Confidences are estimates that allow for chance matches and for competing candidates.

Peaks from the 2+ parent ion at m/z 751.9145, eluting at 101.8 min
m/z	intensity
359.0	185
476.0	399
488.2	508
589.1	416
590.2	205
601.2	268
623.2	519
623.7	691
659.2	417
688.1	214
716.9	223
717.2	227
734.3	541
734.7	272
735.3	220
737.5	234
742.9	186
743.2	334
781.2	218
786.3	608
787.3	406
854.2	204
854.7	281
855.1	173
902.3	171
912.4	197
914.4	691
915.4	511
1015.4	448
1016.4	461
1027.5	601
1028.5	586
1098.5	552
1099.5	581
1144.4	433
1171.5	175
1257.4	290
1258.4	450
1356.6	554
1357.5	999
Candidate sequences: {"DAAFALQNALEIVK": 0.98}
Monoisotopic mass: 1501.8140 Da | Error: +0.3 ppm | Cleavages seen: 10 of 13 | Observed mass: 1501.814 Da
What each peak is: 359.0 = y_3 | 476.0 = b_5 | 488.2 = y_4 | 589.1 = b_6 | 590.2 = b_6 isotope | 601.2 = y_5 | 623.7 = y_11++ | 717.2 = b_7 | 742.9 = precursor-H2O++ | 786.3 = y_7 | 902.3 = b_9 | 914.4 = y_8 | 915.4 = y_8 isotope | 1015.4 = b_10 | 1027.5 = y_9 | 1098.5 = y_10 | 1144.4 = b_11 | 1257.4 = b_12 | 1356.6 = b_13

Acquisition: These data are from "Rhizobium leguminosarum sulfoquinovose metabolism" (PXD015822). The sample material stems from Rhizobium cf. leguminosarum. Experimental condition: material: whole cell lysate; treatment: sulfoquinovose. The digest was prepared with trypsin. The instrument in this experiment was LTQ Orbitrap Elite; ions were fragmented by CID. Fragments were measured at unit resolution, so match them within 0.5 m/z.